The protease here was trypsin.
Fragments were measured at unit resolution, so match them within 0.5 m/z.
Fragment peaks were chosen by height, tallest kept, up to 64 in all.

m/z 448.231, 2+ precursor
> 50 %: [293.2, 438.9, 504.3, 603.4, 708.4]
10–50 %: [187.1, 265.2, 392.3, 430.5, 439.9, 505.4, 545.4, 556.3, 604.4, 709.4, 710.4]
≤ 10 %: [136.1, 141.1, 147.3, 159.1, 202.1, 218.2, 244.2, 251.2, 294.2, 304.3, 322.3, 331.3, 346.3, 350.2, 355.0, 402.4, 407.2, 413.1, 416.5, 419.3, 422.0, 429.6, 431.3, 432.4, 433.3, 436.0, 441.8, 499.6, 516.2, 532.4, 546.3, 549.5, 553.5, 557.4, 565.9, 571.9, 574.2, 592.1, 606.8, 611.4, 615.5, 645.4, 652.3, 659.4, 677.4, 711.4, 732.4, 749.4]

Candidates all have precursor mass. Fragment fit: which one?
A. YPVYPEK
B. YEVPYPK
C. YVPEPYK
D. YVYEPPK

Answer: B, YEVPYPK. In terms of matched b and y ions, the counts are 3 for A, 10 for B, 4 for C and 5 for D.

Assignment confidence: secure
Interpreted peaks: 603.4 y5, 438.9 parent-H2O 2+, 293.2 b2, 504.3 y4, 265.2 a2, 392.3 b3, 604.4 y5 isotope, 505.4 y4 isotope, 732.4 y6, 244.2 y2, 652.3 b5, 407.2 y3, 147.3 y1, 749.4 b6